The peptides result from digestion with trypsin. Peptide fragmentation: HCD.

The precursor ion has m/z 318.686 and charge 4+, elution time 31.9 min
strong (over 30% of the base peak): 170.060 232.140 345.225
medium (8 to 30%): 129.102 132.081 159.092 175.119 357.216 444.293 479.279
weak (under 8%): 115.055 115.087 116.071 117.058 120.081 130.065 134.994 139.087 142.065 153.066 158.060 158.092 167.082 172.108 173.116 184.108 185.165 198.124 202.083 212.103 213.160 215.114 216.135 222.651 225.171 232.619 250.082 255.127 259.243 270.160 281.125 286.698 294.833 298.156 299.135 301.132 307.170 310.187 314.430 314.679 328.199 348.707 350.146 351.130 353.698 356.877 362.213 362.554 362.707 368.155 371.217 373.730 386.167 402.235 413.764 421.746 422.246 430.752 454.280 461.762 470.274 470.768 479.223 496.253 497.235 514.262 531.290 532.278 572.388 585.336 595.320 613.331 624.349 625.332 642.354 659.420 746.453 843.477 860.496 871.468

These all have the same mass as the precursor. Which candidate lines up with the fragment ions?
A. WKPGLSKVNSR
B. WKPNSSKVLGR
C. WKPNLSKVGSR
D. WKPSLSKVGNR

Option B: WKPNSSKVLGR. Matches among the b and y ions: 7 for A, 16 for B, 8 for C and 6 for D.

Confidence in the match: 99%
Ion assignments: [(158.092, "b2^2"), (159.092, "Imm-W"), (173.116, "y3^2"), (175.119, "y1"), (184.108, "int PN-CO"), (185.165, "int VL-CO"), (198.124, "int SK-H2O"), (202.083, "int NS"), (212.103, "int PN"), (213.160, "int VL"), (215.114, "y2-NH3"), (216.135, "int SK"), (222.651, "y4^2"), (232.140, "y2"), (255.127, "b4-NH3^2"), (281.125, "int PNS-H2O"), (286.698, "y5^2"), (298.156, "b2-NH3"), (299.135, "int PNS"), (314.430, "p-NH3^4"), (314.679, "p-NH3^4 iso1"), (328.199, "y3-NH3"), (345.225, "y3"), (362.554, "y10^3"), (373.730, "y7^2"), (386.167, "int PNSS"), (402.235, "int SSKV"), (421.746, "y8-H2O^2"), (430.752, "y8^2"), (444.293, "y4"), (470.274, "y9-H2O^2"), (470.768, "y9-NH3^2"), (479.279, "y9^2"), (514.262, "int PNSSK"), (572.388, "y5"), (613.331, "int PNSSKV"), (659.420, "y6"), (746.453, "y7"), (860.496, "y8")]